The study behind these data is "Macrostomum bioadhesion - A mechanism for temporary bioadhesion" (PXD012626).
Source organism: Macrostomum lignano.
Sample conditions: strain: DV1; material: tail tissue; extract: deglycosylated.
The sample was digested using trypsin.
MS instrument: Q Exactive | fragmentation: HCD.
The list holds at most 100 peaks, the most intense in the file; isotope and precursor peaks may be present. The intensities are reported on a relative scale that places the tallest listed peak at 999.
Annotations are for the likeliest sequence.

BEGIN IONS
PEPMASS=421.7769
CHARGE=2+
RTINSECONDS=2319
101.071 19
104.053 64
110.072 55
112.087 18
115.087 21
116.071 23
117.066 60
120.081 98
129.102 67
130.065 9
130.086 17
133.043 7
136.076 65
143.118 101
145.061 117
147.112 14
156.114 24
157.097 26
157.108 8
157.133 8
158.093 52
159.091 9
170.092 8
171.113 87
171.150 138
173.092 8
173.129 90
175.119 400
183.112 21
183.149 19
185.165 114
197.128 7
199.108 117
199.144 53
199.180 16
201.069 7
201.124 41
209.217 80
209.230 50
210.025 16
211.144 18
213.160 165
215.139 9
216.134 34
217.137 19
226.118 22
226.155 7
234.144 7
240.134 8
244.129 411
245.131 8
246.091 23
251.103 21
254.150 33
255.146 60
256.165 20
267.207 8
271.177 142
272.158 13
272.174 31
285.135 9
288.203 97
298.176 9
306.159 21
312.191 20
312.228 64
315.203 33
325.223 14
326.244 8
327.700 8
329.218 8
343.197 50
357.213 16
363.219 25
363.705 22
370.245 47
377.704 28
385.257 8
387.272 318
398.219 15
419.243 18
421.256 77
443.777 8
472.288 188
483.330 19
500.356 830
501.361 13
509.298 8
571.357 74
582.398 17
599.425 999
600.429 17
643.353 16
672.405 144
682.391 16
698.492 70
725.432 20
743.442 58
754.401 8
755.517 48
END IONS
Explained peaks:
y1	175.119
y2	288.203
y3	387.272
y4	500.356
y5	599.425
y6	698.492
y7	755.517
b2	145.061
b3	244.129
b4	343.197
y1-H2O	157.108
y1-NH3	158.093
y2-NH3	271.177
y3-NH3	370.245
y4-NH3	483.330
y5-NH3	582.398
b3-H2O	226.118
a2	117.066
a3	216.134
a4	315.203
int GV-CO	129.102
int GV	157.097
int VV-CO	171.150
int VL-CO	185.165
int VV	199.144
int VL	213.160
int GVV	256.165
int VVL	312.228
int LVL	326.244
imm. R-NH3	112.087
b3 M+1	245.131
y4 M+1	501.361
y5 M+1	600.429
Top candidate: SGVVLVLR (0.99)
Precursor error: +0.8 ppm; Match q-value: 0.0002; Neutral mass: 841.539 Da; Order taken from the database: none